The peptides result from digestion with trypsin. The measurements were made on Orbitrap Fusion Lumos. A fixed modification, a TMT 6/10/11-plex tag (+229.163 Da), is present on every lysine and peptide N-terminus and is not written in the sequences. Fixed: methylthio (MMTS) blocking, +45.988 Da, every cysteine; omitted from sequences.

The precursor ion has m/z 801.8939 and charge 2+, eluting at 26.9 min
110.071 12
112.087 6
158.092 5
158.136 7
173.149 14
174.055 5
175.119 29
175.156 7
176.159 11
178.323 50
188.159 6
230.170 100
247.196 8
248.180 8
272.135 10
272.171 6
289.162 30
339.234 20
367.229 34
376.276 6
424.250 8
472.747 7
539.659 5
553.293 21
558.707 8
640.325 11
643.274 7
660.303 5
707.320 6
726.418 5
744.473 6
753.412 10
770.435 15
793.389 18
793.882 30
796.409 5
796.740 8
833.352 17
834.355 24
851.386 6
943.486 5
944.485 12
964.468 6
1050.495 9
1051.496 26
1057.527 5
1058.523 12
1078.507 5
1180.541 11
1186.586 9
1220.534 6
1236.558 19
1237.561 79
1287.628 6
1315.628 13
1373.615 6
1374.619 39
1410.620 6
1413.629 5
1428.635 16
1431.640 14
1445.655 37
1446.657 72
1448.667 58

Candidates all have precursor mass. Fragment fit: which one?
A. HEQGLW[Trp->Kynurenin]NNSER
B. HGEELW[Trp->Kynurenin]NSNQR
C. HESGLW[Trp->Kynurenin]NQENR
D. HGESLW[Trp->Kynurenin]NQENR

D, namely HGESLW[Trp->Kynurenin]NQENR.

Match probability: 90%
Fragment assignments: 110.071 Imm-H | 112.087 Imm-R-NH3 | 158.092 y1-NH3 | 175.119 y1 | 230.170 tag ion | 272.135 y2-NH3 | 289.162 y2 | 339.234 a1 | 367.229 b1 | 424.250 b2 | 553.293 b3 | 640.325 b4 | 643.274 y5-NH3 | 660.303 y5 | 753.412 b5 | 833.352 y6-NH3 | 943.486 b6 | 1050.495 y8 | 1057.527 b7 | 1236.558 y10